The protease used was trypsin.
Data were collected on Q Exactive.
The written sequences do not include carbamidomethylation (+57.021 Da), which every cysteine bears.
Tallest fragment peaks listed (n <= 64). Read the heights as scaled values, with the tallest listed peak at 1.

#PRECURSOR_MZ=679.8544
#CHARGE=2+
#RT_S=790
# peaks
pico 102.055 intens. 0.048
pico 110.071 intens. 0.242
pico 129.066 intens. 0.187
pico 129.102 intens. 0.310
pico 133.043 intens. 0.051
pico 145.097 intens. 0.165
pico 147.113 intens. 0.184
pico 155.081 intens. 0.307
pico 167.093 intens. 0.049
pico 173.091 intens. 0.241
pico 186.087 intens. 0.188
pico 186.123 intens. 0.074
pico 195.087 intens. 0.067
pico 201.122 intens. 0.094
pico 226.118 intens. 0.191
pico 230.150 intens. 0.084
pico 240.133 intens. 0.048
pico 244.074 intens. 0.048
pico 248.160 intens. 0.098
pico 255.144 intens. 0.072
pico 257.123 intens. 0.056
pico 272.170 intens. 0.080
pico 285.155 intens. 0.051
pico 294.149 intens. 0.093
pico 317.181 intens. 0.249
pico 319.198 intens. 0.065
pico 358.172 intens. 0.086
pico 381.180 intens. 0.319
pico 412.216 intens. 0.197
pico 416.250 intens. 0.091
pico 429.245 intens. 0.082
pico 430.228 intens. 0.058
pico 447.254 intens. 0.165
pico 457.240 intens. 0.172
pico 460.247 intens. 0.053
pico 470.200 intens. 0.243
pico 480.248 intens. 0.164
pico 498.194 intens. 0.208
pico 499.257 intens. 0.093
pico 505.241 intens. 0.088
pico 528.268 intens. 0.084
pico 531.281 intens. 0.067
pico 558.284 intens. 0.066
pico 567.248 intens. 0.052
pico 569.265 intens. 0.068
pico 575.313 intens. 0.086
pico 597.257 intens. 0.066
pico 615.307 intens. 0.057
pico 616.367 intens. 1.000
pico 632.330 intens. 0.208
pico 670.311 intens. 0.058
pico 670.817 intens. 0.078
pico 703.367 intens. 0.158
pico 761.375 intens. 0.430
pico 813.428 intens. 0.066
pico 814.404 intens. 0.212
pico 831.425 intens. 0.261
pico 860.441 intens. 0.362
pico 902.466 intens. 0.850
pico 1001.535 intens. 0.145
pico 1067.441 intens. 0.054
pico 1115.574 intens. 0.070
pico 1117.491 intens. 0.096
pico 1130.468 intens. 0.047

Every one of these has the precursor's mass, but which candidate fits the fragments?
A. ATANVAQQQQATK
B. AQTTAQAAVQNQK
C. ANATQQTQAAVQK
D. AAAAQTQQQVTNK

Selected: A, ATANVAQQQQATK.

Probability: 0.99
Fragment matches:
147.113  y1
248.160  y2
319.198  y3
447.254  y4
575.313  y5
703.367  y6
831.425  y7
902.466  y8
1001.535  y9
1115.574  y10
558.284  y10^2
173.091  b2
358.172  b4
457.240  b5
528.268  b6
129.102  y1-18
230.150  y2-18
429.245  y4-18
430.228  y4-17
813.428  y7-18
814.404  y7-17
155.081  b2-18
226.118  b3-18
145.097  a2
285.155  internal ANV